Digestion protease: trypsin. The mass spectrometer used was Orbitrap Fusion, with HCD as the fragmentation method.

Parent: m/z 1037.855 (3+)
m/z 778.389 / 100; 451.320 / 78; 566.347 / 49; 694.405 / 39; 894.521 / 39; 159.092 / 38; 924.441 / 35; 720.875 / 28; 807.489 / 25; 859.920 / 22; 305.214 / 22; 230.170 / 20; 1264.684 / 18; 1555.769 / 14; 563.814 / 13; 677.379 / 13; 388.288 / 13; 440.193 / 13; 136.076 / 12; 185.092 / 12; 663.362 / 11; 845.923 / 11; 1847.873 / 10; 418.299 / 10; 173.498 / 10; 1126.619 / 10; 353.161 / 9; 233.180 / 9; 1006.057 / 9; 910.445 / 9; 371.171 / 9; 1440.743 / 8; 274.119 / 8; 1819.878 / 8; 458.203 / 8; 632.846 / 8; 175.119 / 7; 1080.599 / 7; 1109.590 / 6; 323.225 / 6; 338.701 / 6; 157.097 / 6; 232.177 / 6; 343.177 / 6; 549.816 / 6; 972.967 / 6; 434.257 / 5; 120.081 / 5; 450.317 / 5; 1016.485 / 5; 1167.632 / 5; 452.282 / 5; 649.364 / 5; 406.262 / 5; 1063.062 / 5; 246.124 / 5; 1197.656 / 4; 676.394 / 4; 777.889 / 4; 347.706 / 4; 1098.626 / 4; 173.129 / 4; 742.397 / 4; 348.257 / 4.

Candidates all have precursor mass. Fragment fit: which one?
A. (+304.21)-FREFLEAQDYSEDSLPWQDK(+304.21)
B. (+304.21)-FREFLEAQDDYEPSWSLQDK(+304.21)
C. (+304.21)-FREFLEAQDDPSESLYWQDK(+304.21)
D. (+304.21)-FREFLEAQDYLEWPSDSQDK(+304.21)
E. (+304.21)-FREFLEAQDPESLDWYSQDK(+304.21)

B, sequence (+304.21)-FREFLEAQDDYEPSWSLQDK(+304.21).

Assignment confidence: 99%
Ions assigned:
- 778.39: b10++
- 451.32: y1+
- 566.35: y2+
- 694.41: y3+
- 894.52: y5+
- 159.09: immonium W
- 924.44: b12++
- 720.88: b9++
- 807.49: y4+
- 859.92: b11++
- 305.21: whole tag
- 1264.68: y8+
- 1555.77: b10+
- 563.81: b6++
- 677.38: y3-NH3+
- 136.08: immonium Y
- 185.09: internal PS
- 663.36: b8++
- 1847.87: b12+
- 1126.62: b6+
- 353.16: internal PSW-H2O
- 371.17: internal PSW
- 1440.74: b9+
- 274.12: internal SW
- 1819.88: a12+
- 458.20: internal PSWS
- 632.85: y8++
- 1080.60: y6+
- 1109.59: b6-NH3+
- 338.70: y3-H2O++
- 157.10: internal PS-CO
- 972.97: b13++
- 120.08: immonium F
- 1016.49: b14++
- 1167.63: y7+
- 452.28: b1+
- 246.12: internal SW-CO
- 1197.66: b7+
- 676.39: y3-H2O+
- 347.71: y3++
- 1098.63: a6+